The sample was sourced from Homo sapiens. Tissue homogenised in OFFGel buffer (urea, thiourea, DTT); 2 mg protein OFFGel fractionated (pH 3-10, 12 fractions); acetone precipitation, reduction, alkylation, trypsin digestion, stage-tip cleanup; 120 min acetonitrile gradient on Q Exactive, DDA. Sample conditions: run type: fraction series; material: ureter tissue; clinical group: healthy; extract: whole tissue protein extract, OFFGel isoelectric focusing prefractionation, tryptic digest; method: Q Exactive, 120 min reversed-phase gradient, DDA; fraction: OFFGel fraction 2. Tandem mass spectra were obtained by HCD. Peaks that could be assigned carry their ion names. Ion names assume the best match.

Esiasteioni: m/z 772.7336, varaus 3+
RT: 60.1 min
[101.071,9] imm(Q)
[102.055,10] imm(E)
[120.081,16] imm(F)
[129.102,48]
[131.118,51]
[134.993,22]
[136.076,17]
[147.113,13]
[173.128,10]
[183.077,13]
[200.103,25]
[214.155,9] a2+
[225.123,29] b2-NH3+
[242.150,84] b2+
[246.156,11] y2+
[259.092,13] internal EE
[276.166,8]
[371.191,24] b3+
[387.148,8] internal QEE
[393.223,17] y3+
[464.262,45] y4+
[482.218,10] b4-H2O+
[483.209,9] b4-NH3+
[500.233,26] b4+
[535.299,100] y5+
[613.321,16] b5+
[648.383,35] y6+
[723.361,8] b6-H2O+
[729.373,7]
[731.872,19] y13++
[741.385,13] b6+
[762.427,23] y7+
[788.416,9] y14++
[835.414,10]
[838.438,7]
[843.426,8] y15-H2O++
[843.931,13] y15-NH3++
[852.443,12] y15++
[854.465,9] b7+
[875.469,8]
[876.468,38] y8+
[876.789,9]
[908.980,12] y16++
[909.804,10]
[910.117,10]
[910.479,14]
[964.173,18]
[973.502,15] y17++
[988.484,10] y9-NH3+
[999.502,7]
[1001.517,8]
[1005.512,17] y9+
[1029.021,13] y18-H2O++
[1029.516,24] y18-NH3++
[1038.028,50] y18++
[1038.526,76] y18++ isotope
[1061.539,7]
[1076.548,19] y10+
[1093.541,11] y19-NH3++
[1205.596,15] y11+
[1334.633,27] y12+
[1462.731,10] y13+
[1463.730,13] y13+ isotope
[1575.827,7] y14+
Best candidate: LQEEIQLKEEAENNLAAFRA - very strong
Mods: none | Calculated mass: 2315.1757 Da | Precursor mass error: +1.4 ppm | Bonds covered: 17 of 19 | Source protein: Desmin (DES, P17661) | Residues: 194-213 | Stretches of unproven order: L1-Q2, R19-A20